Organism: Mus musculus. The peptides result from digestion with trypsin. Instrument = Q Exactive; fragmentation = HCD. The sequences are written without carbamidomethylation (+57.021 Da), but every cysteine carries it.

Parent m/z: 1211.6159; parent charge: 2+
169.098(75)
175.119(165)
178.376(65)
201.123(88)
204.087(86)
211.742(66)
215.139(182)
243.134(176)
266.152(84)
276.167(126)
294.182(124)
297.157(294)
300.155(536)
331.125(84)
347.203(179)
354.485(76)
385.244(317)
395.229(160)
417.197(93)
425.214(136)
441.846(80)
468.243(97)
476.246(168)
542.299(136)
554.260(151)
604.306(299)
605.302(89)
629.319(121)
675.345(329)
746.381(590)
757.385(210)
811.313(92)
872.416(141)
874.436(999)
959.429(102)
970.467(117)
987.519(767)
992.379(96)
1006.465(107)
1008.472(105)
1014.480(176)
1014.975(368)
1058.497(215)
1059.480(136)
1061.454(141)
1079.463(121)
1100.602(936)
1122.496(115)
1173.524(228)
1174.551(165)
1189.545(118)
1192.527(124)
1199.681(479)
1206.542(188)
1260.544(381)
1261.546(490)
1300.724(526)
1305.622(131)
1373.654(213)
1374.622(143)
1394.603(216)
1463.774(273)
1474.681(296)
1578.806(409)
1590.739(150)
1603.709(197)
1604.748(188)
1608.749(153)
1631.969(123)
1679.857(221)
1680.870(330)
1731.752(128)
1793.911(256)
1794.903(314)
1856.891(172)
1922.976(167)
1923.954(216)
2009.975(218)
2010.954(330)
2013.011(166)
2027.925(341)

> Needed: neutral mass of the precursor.
It comes to 2421.217 Da, via (m/z − 1.00728) × 2.

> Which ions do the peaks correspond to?
| m/z | ion |
|---|---|
| 175.119 | y1 |
| 201.123 | int. LS |
| 215.139 | a2 |
| 243.134 | b2 |
| 276.167 | y2 |
| 300.155 | b3 |
| 331.125 | int. SEN |
| 347.203 | y3 |
| 395.229 | b4-H2O |
| 476.246 | y4 |
| 604.306 | y5 |
| 629.319 | b6 |
| 675.345 | y6 |
| 746.381 | y7 |
| 874.436 | y8 |
| 959.429 | b9 |
| 987.519 | y9 |
| 1100.602 | y10 |
| 1122.496 | b10 |
| 1199.681 | y11 |
| 1300.724 | y12 |
| 1463.774 | y13 |
| 1578.806 | y14 |
| 1679.857 | y15 |
| 1680.870 | y15 isotope |
| 1793.911 | y16 |
| 1794.903 | y16 isotope |
| 1922.976 | y17 |
| 2009.975 | y18 |

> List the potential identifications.
#1 LEGLSENTDYTVLLQAAQEATR | 0.99

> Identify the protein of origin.
Tenascin-R (Tnr, Q8BYI9), residues 1096 to 1117.

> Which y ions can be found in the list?
y1, y2, y3, y4, y5, y6, y7, y8, y9, y10, y11, y12, y13, y14, y15, y16, y17 and y18.